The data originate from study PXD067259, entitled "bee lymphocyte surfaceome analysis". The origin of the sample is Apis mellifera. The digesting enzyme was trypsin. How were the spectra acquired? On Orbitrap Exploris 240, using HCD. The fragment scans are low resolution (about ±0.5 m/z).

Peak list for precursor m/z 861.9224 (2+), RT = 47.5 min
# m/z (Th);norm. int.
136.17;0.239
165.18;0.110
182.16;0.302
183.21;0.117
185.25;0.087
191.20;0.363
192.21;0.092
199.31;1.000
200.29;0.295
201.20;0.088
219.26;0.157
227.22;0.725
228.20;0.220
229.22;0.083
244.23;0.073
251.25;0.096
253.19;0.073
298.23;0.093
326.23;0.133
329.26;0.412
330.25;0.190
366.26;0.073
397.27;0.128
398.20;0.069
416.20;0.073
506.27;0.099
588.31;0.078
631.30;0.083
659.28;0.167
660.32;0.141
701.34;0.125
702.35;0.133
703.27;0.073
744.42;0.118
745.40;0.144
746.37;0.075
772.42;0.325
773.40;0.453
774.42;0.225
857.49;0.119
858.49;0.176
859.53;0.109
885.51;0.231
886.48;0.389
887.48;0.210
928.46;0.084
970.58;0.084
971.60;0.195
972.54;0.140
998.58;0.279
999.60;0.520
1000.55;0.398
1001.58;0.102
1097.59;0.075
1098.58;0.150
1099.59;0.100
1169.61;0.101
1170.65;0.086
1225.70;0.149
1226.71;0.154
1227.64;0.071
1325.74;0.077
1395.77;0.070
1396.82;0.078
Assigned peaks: 182.16: y1 +Y, 329.26: y2 +F, 227.22: b2 +IL, 298.23: b3 +A, 885.51: b8, 998.58: b9 +L, 165.18: y1-NH3, 199.31: a2, 857.49: a8, 970.58: a9, 136.17: Imm-Y
Possible peptides:
* ILAGDYDHLPEVAFY, probability 75%
* something else, probability 25%